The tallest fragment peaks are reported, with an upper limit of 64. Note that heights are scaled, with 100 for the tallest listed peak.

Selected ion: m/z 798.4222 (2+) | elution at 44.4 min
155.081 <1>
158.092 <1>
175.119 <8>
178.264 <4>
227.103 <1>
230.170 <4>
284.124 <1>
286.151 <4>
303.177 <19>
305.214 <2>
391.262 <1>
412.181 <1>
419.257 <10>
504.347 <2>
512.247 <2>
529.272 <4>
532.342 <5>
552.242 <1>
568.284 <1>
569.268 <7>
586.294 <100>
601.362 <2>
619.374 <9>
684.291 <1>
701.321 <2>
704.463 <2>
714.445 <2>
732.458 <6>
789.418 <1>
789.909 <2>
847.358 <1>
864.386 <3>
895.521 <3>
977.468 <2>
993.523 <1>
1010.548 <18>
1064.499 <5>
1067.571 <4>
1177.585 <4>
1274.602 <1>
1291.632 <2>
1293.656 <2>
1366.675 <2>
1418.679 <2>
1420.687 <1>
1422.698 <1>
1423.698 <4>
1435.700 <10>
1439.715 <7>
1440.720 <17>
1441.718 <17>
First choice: [TMTpro]-NLSIYDGPEQR, 0.99
Molecular formula: C63[13C]7H111N17[15N]2O23; Calculated monoisotopic mass: 1594.8276 Da; Error: +1.4 ppm; Matched intensity: 77%; Bond coverage: 9 of 10; Species: Mus musculus; Neutral mass: 1594.830 Da; Order not fixed by the main ion series: P8-E9
Peak assignments:
155.081 <1> <internal GP>
158.092 <1> <y(1)-NH3>
175.119 <8> <y(1)>
178.264 <4> <none>
227.103 <1> <internal PE>
230.170 <4> <none>
284.124 <1> <internal GPE>
286.151 <4> <y(2)-NH3>
303.177 <19> <y(2)>
305.214 <2> <intact tag>
391.262 <1> <a(1)>
412.181 <1> <internal GPEQ>
419.257 <10> <b(1)>
504.347 <2> <a(2)>
512.247 <2> <y(4)-NH3>
529.272 <4> <y(4)>
532.342 <5> <b(2)>
552.242 <1> <none>
568.284 <1> <y(5)-H2O>
569.268 <7> <y(5)-NH3>
586.294 <100> <y(5)>
601.362 <2> <b(3)-H2O>
619.374 <9> <b(3)>
684.291 <1> <y(6)-NH3>
701.321 <2> <y(6)>
704.463 <2> <a(4)>
714.445 <2> <b(4)-H2O>
732.458 <6> <b(4)>
789.418 <1> <precursor-H2O^2>
789.909 <2> <precursor-NH3^2>
847.358 <1> <y(7)-NH3>
864.386 <3> <y(7)>
895.521 <3> <b(5)>
977.468 <2> <y(8)>
993.523 <1> <b(6)-NH3>
1010.548 <18> <b(6)>
1064.499 <5> <y(9)>
1067.571 <4> <b(7)>
1177.585 <4> <y(10)>
1274.602 <1> <none>
1291.632 <2> <none>
1293.656 <2> <b(9)>
1366.675 <2> <none>
1418.679 <2> <none>
1420.687 <1> <none>
1422.698 <1> <none>
1423.698 <4> <none>
1435.700 <10> <none>
1439.715 <7> <none>
1440.720 <17> <none>
1441.718 <17> <none>

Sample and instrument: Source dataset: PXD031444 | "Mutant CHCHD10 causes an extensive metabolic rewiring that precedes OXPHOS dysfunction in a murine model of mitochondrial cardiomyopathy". The sample under study is from Mus musculus. Digest: trypsin. Which instrument and fragmentation? Orbitrap Fusion Lumos and HCD.